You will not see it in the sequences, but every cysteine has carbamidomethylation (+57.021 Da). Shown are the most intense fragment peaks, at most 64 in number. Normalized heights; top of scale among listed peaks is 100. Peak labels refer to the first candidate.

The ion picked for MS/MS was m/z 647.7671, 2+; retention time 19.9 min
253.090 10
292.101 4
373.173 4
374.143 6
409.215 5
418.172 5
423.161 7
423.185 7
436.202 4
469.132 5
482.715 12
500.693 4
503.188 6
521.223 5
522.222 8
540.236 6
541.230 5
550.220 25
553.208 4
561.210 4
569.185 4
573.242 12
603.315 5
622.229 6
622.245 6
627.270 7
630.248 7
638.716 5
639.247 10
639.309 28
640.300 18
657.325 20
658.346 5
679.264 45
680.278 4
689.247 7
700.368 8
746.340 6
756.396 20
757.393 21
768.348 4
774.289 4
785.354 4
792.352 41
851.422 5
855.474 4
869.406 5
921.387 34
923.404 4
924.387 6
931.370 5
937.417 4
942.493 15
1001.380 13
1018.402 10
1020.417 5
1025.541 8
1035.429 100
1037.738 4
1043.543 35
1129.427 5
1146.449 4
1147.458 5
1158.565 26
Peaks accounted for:
550.220: y4
679.264: y5
792.352: y6
921.387: y7
1035.429: y8
374.143: b3
503.188: b4
418.172: y3-NH3
1018.402: y8-NH3
1146.449: y9-NH3
573.242: y9-H2O++
639.247: parent-NH3++
1147.458: y9-NH3 iso1
Likeliest peptide: MQNELEDMER
Posterior probability: 0.99
Calculated mass: 1293.5329 Da
Precursor mass error: -10.3 ppm
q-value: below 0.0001
Observed mass: 1293.520 Da
Order not shown by the fragments: M1-Q2, D7-R10

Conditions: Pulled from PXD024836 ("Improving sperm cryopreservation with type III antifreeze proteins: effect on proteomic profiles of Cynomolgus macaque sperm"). Conditions of this sample: organism: Macaca fascicularis; material: sperm. Proteolysis: trypsin. Analysis was carried out on timsTOF Pro.